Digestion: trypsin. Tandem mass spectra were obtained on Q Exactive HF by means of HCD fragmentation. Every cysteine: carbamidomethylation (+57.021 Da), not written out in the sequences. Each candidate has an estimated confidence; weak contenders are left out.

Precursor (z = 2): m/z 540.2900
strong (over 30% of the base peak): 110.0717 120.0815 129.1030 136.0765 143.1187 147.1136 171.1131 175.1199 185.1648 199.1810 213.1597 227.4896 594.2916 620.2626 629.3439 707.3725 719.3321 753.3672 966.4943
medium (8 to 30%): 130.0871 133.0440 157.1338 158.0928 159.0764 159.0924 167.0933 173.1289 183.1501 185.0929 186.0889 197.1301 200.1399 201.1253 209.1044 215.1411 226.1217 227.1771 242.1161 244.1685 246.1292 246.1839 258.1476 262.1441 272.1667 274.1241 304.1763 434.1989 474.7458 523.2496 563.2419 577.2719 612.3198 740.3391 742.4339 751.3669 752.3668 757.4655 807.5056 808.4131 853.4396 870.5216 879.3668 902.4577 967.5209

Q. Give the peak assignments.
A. y1 147.1136 | y2 262.1441 | y4 523.2496 | y5 594.2916 | y6 707.3725 | y7 808.4131 | y9 966.4943 | b2 171.1131 | y1-H2O 129.1030 | y1-NH3 130.0871 | y5-NH3 577.2719 | y9-H2O^2 474.7458 | a2 143.1187 | a3 244.1685 | imm F 120.0815

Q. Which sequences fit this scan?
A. LGTTLANFDK (0.99)